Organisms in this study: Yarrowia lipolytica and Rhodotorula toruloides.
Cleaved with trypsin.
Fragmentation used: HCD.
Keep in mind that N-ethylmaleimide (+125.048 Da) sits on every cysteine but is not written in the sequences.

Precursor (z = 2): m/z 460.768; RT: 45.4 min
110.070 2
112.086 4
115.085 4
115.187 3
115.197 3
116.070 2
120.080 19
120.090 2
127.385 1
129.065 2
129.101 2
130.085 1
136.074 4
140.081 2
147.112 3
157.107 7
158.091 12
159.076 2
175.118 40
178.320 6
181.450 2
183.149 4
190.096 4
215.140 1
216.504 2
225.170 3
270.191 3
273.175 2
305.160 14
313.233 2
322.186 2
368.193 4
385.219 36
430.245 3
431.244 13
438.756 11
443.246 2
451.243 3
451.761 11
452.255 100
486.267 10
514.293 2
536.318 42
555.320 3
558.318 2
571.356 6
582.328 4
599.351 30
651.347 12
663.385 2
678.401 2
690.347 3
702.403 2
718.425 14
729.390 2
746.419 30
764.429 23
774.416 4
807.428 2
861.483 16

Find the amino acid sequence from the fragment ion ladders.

Precursor (2+) at m/z 460.768: neutral mass 919.521 Da.

Take water plus a proton (19.018) as the start and read the y series from the C-terminus:
y1 175.118: +156.100 = R
y2 322.186: +147.068 = F
y4 536.318: +214.132 = tentatively L/I + T, order unknown
y5 651.347: +115.029 = D
y6 764.429: +113.082 = L/I
Remainder from the last y ion to MH+: 156.10 = R

b series read N-terminus first; origin at a proton (1.007):
b2 270.191: +269.184 = tentatively L/I + R, order unknown
b3 385.219: +115.028 = D
b4 486.267: +101.048 = T
b5 599.351: +113.084 = L/I
b6 746.419: +147.068 = F
Going from the last b ion to the whole peptide (MH+ minus water): 156.10 = R

The matched sequence, RLDTLFR, has a theoretical mass of 919.524 Da. The masses do not tell L from I, so that choice is not read from the ladders.

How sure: almost certain
Ion assignments: 112.086 = R-17 immonium; 120.080 = F immonium; 157.107 = y1-18; 158.091 = y1-17; 175.118 = y1; 215.140 = internal TL; 270.191 = b2; 305.160 = y2-17; 322.186 = y2; 368.193 = b3-17; 385.219 = b3; 451.761 = parent-18^2+; 452.255 = parent-17^2+; 486.267 = b4; 536.318 = y4; 571.356 = a5; 582.328 = b5-17; 599.351 = b5; 651.347 = y5; 718.425 = a6; 729.390 = b6-17; 746.419 = b6; 764.429 = y6